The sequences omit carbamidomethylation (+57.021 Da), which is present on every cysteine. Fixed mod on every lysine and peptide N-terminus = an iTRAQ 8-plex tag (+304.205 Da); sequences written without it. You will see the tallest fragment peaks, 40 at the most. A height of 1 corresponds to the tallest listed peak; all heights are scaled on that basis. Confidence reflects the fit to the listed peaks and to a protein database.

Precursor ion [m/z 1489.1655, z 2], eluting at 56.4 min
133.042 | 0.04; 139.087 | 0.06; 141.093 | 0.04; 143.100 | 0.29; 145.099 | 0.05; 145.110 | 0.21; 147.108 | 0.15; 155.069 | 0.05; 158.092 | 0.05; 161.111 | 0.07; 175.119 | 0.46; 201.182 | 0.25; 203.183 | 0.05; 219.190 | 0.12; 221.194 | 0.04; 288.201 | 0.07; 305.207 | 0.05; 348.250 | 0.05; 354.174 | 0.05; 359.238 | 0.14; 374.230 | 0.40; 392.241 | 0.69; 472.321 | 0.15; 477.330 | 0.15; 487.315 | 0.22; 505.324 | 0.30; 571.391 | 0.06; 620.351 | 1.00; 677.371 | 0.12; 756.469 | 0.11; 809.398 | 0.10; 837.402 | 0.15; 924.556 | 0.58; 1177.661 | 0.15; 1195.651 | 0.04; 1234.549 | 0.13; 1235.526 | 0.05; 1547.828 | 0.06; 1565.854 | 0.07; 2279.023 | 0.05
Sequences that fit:
* SIN[+0.9840]GCPCAS[+79.9663]PICPS[+79.9663]SPAGQVLALR | probable, 90%
PTMs: deamidation on N3, phosphorylation on S9 and phosphorylation on S14
Formula: C111[13C]7H199N34[15N]O44P2S3
Precursor mass error: -3.0 ppm
Share of listed intensity explained: 68%
From protein: Heat shock protein 26 (Hsp26, P02517)
Precursor neutral mass: 2976.316 Da
What each peak is: 133.04 imm. C(cam), 158.09 y1-NH3, 175.12 y1, 288.20 y2, 354.17 internal PAGQ, 359.24 y3, 392.24 b1, 472.32 y4, 477.33 a2, 487.32 b2-H2O, 505.32 b2, 571.39 y5, 620.35 b3, 677.37 b4, 756.47 y7, 837.40 b5, 924.56 y9, 1177.66 y12-H3PO4, 1234.55 b9-H3PO4, 1547.83 y15-H3PO4

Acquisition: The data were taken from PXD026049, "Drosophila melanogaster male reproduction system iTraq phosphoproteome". The biological source of the sample is Drosophila melanogaster. Recorded for this sample: material: male reproductive system (testis, accessory gland, ejaculatory duct, ejaculatory bulb); extract: TiO2 phosphopeptide enrichment; mixed conditions: Wolbachia wMel-infected and uninfected males, 3 replicates each. The digest was prepared with trypsin. The measurements used Q Exactive HF as the mass spectrometer and HCD for fragmentation.